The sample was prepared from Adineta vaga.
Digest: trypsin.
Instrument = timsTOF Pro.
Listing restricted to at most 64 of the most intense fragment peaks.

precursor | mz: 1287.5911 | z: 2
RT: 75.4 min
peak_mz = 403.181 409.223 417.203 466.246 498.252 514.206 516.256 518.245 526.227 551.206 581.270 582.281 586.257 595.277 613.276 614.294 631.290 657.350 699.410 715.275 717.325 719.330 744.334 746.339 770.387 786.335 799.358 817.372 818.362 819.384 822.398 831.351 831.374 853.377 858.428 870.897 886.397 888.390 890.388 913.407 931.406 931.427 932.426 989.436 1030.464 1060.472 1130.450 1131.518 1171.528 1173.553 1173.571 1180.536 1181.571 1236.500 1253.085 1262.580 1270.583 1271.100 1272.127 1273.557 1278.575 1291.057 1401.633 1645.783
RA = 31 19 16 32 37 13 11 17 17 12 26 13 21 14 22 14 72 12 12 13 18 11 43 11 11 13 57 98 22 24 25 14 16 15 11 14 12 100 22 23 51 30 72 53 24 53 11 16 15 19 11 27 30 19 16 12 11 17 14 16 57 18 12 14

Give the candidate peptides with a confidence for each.
DVTSLDWNPSGTQLATGSYDGYAR (confidence 0.99)

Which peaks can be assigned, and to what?
403.181 b4 | 409.223 y3 | 466.246 y4 | 498.252 b5-H2O | 516.256 b5 | 581.270 y5 | 613.276 b6-H2O | 631.290 b6 | 744.334 y6 | 799.358 b7-H2O | 817.372 b7 | 822.398 y16^2 | 831.374 y7 | 870.897 y17-NH3^2 | 888.390 y8 | 913.407 b8-H2O | 931.406 b8 | 989.436 y9 | 1060.472 y10 | 1171.528 y22-H2O^2 | 1173.553 y11 | 1180.536 y22^2 | 1273.557 b12 | 1278.575 precursor-H2O^2 | 1401.633 b13

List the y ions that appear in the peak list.
y3, y4, y5, y6, y7, y8, y9, y10, y11, y16 and y22.

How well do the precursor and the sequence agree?
The deviation from the calculated m/z of 1287.5908 is +0.2 ppm.

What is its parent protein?
Uncharacterized protein (XAT740_LOCUS7258, A0A813YLC6, Adineta ricciae), residues 372 to 395; the same sequence is also encoded elsewhere (other genes: 19).